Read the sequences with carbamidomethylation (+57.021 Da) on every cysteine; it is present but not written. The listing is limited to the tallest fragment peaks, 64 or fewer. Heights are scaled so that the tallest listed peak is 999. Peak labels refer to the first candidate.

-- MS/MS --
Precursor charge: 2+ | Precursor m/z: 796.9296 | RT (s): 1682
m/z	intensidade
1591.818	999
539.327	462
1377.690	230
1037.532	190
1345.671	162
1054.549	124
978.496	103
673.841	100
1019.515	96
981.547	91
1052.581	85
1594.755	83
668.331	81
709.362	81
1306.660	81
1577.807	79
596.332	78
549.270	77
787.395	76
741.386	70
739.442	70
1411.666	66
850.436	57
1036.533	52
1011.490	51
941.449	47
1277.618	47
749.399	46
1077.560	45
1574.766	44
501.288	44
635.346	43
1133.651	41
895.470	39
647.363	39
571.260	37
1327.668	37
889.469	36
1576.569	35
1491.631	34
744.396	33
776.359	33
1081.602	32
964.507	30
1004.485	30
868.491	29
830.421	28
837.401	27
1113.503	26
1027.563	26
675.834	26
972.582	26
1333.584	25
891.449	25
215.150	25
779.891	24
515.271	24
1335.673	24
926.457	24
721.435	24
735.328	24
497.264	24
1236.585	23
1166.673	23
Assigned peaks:
539.33	y5
739.44	y7
981.55	y9
1052.58	y10
647.36	y12²⁺
1054.55	b10
721.44	y7-H2O
837.40	b8-NH3
1036.53	b10-H2O
Peptide: LDAQLANQSIPPAVR (90%)
Chemical formula: C69H117N21O22
Mass error: -14.8 ppm
Intensity explained: 20%
Bond coverage: 5 of 14
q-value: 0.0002
Measured neutral mass: 1591.845 Da

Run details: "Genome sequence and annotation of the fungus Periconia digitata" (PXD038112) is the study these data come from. The sample was obtained from Periconia digitata. Proteins were subjected to digestion with trypsin. Mass spectrometer: timsTOF Pro.